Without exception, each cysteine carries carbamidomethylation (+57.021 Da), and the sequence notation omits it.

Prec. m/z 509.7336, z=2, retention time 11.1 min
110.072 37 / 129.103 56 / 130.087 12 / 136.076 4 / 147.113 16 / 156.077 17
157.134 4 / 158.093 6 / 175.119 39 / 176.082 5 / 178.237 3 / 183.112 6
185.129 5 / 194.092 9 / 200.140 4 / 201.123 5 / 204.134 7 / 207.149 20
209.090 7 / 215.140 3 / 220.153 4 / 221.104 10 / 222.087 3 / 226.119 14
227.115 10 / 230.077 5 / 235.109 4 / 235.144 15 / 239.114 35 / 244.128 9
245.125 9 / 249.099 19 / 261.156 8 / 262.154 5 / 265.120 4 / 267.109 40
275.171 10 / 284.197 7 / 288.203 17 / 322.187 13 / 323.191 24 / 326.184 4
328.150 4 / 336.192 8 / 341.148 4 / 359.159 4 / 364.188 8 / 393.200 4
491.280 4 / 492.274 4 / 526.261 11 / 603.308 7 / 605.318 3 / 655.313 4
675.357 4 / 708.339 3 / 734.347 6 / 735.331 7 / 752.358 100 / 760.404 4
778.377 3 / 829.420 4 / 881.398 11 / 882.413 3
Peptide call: HEPETYSR
Chance of being right: 99%
Modified residues: none; Formula: C43H63N13O16; Theoretical neutral mass: 1017.4516 Da; Cleavages seen: 6 of 7; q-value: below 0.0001; Source protein: Xylulose kinase (xylB, Q2RGW8); Protein's organism: Moorella thermoacetica; Residues whose order the peaks leave open: T5-Y6
Identified fragments: 110.072 -> Imm-H; 136.076 -> Imm-Y; 158.093 -> y1-NH3; 175.119 -> y1; 239.114 -> a2; 245.125 -> y2-NH3; 249.099 -> b2-H2O; 262.154 -> y2; 265.120 -> internal TY; 267.109 -> b2; 328.150 -> y5++; 526.261 -> y4; 655.313 -> y5; 734.347 -> y6-H2O; 735.331 -> y6-NH3; 752.358 -> y6; 881.398 -> y7

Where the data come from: Source organism: Moorella thermoacetica ATCC 39073. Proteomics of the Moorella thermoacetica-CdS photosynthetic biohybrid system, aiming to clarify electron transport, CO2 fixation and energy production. Recorded for this sample: strain: ATCC 39073. Cleavage enzyme: trypsin. Note that the data were acquired on Orbitrap Fusion Lumos with HCD fragmentation.